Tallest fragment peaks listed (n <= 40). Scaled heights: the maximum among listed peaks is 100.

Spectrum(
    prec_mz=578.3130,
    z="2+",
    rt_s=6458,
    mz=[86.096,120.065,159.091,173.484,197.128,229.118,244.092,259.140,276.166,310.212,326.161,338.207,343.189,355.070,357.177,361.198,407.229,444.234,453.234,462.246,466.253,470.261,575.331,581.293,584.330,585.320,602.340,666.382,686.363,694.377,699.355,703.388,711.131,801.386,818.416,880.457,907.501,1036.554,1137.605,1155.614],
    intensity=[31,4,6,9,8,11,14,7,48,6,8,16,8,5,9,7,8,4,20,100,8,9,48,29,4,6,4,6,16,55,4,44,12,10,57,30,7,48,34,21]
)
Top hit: [Gln->pyro-Glu]-QLLDQIWRT - 99%
Calculated mass: 1154.6084 Da; Precursor mass error: +2.6 ppm; Intensity explained: 87%; Protein match: Cleavage and polyadenylation specificity factor subunit 2 (CPSF2, Q9P2I0); Position in protein: 248-256; Species: Homo sapiens; Residues whose order the peaks leave open: Q1-L2
Matched peaks: 120.065 -> y1, 276.166 -> y2, 462.246 -> y3, 575.331 -> y4, 703.388 -> y5, 818.416 -> y6, 466.253 -> y7++, 338.207 -> b3, 453.234 -> b4, 581.293 -> b5, 694.377 -> b6, 880.457 -> b7, 1036.554 -> b8, 259.140 -> y2-NH3, 444.234 -> y3-H2O, 686.363 -> y5-NH3, 343.189 -> y5-H2O++, 801.386 -> y6-NH3, 197.128 -> a2, 310.212 -> a3, 666.382 -> a6, 1155.614 -> p, 229.118 -> int(LD), 244.092 -> int(DQ), 357.177 -> int(LDQ), 470.261 -> int(LLDQ), 584.330 -> int(QIWR), 86.096 -> imm L/I, 159.091 -> imm W

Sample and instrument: The biological material was derived from Homo sapiens. Sample conditions: run type: fraction series; strain: SK-N-MC expressing HLA-A*02:01; material: cells; health: Ewing sarcoma; treatment: untreated; extract: HLA class I peptides (bb7.2 immunoprecipitation); fraction: 8. Keep in mind that nobody digested this sample with a protease before measuring it. Spectra from Orbitrap Fusion.